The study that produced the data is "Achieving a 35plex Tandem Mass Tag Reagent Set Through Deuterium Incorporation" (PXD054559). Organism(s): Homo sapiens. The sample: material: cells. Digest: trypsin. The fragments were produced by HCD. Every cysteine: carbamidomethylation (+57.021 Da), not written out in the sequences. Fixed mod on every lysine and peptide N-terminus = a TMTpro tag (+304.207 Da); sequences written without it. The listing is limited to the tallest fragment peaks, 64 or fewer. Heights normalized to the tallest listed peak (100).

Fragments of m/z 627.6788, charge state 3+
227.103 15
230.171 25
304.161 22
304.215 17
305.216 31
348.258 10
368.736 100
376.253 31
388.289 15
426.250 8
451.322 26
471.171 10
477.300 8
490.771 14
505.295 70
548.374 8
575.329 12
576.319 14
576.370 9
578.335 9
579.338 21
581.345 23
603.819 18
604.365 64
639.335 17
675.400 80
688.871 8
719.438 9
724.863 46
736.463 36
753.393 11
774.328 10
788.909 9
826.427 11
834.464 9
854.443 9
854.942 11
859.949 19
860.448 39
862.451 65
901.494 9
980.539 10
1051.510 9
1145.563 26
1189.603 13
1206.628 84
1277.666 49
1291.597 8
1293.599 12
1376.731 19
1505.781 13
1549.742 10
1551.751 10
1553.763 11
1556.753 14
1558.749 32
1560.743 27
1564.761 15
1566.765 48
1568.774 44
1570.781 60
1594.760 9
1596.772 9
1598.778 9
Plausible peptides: {"AEVAPEEDERK": "99%"}
PTMs: only the fixed ones
Chemical formula: C68[13C]14H135N17[15N]4O28
Error: +0.5 ppm
Share of listed intensity explained: 54%
Bond coverage: 9 of 10
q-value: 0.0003
Protein: Cyclic AMP-dependent transcription factor ATF-3 (ATF3, P18847)
Residues: 79-89
Species: Homo sapiens
Neutral mass: 1880.015 Da
Stretches of unproven order: P5-E6
Peak identities: int. PE at 227.103 | y2^2 at 304.215 | tag ion at 305.216 | a1 at 348.258 | y3^2 at 368.736 | b1 at 376.253 | y4^2 at 426.250 | y1 at 451.322 | int. PEED at 471.171 | a2 at 477.300 | y5^2 at 490.771 | b2 at 505.295 | a3 at 576.370 | y7^2 at 603.819 | b3 at 604.365 | y8^2 at 639.335 | b4 at 675.400 | y9^2 at 688.871 | y3-NH3 at 719.438 | y3 at 736.463 | y10^2 at 753.393 | y4-NH3 at 834.464 | b6 at 901.494 | y5 at 980.539 | b8 at 1145.563 | y7-NH3 at 1189.603 | y7 at 1206.628 | y8 at 1277.666 | y9 at 1376.731 | y10 at 1505.781